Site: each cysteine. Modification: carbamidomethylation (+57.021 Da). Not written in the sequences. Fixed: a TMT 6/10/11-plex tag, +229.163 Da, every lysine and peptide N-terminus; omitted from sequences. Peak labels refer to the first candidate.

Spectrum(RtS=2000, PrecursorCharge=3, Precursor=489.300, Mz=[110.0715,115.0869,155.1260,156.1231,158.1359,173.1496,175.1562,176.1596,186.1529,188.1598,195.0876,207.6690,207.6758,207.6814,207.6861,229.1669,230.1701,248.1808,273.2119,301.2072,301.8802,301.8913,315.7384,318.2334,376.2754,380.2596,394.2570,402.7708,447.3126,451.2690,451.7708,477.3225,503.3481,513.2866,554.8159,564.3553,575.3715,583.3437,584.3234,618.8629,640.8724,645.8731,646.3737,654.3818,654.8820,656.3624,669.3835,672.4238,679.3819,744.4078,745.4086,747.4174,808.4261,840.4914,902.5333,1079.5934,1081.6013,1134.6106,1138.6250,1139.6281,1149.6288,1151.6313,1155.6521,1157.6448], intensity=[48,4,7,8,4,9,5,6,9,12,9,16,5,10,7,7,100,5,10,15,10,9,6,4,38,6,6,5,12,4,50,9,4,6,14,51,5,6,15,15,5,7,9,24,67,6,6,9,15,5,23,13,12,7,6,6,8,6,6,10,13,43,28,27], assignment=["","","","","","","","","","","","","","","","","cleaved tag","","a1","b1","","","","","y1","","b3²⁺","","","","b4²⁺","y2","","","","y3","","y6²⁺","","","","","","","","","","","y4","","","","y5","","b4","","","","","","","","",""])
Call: AKEDSTK [99%]
Mods: only the fixed ones
Chemical formula: C55[13C]12H115N12[15N]3O20
Calculated mass: 1464.8756 Da
Bonds covered: 6 of 6
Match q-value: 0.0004
Protein match: Mitochondrial import inner membrane translocase subunit Tim21 (Timm21, Q8CCM6)
Protein positions: 73-79
Protein's organism: Mus musculus

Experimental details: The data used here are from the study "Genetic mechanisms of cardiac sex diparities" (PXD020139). Species sampled: Mus musculus. Recorded for this sample: material: heart; mixed conditions: sexes and strains or genotypes in one TMT set; fraction: 3. The proteins underwent trypsin digestion. Mass spectrometer Q Exactive HF, fragmentation HCD.